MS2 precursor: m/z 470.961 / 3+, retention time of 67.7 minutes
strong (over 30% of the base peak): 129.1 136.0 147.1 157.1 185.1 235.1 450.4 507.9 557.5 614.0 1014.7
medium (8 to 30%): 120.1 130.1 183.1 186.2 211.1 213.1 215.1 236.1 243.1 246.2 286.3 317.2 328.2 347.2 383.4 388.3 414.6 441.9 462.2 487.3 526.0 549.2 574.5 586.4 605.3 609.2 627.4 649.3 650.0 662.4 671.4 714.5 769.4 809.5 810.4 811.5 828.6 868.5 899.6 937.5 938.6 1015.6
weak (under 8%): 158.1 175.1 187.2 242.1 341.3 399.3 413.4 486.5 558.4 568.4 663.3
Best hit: LALVDANKVVAAVK
Assignment confidence: high, 99%
Molecular formula: C64H115N17O18; Theoretical neutral mass: 1409.8606 Da; Share of listed intensity explained: 58%; Backbone bonds with an ion: 13 of 13; Observed mass: 1409.861 Da; Residues whose order the peaks leave open: none
Marked peaks:
| m/z | ion |
|---|---|
| 129.1 | y1-H2O |
| 147.1 | y1 |
| 157.1 | a2 |
| 185.1 | b2 |
| 246.2 | y2 |
| 317.2 | y3 |
| 388.3 | y4 |
| 413.4 | b8 2+ |
| 414.6 | y8 2+ |
| 450.4 | y9 2+ |
| 487.3 | y5 |
| 507.9 | y10 2+ |
| 557.5 | y11 2+ |
| 568.4 | y6-H2O |
| 574.5 | b12-H2O 2+ |
| 586.4 | y6 |
| 614.0 | y12 2+ |
| 649.3 | y13 2+ |
| 714.5 | y7 |
| 828.6 | y8 |
| 899.6 | y9 |
| 1014.7 | y10 |
| 1015.6 | y10 isotope |

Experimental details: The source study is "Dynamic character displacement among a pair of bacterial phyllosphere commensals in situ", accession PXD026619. Species in the dataset: Rhizobium sp. Leaf68 and Sphingomonas sp. Leaf257. The protease here was trypsin. Instrument: Orbitrap Fusion, HCD. Expect fragment mass errors of up to 0.5 m/z.